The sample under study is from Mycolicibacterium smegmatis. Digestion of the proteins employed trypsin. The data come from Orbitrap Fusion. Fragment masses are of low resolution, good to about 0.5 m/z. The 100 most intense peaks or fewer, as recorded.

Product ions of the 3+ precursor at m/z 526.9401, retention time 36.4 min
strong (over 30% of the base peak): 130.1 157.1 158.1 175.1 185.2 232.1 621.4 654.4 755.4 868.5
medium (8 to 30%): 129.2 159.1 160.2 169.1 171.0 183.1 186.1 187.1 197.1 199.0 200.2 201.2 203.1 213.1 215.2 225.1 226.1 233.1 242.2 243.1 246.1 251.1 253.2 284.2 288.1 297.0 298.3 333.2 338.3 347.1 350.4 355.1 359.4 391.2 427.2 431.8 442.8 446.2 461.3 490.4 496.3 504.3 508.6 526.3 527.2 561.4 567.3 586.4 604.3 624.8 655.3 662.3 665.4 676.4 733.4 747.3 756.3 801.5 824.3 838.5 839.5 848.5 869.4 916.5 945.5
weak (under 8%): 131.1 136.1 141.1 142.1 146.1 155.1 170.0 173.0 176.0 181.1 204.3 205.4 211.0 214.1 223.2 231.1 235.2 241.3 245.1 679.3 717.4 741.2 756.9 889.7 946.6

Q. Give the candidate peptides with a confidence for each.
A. IHSPAQPDATAMAIR [99%]

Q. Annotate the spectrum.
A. 157.1 y1-H2O; 175.1 y1; 223.2 a2; 251.1 b2; 288.1 y2; 338.3 b3; 359.4 y3; 490.4 y4; 561.4 y5; 621.4 y12^2; 662.3 y6; 733.4 y7 or y14^2; 848.5 y8; 945.5 y9; 946.6 y9 13C

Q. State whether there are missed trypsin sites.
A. Missed cleavages: none.

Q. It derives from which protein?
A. Amidohydrolase 3 (MSMEI_3771, I7GCB4), residues 10 to 24.

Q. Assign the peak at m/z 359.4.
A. What appears at m/z 359.4 is y3, namely the last 3 residues (AIR), charge 1+.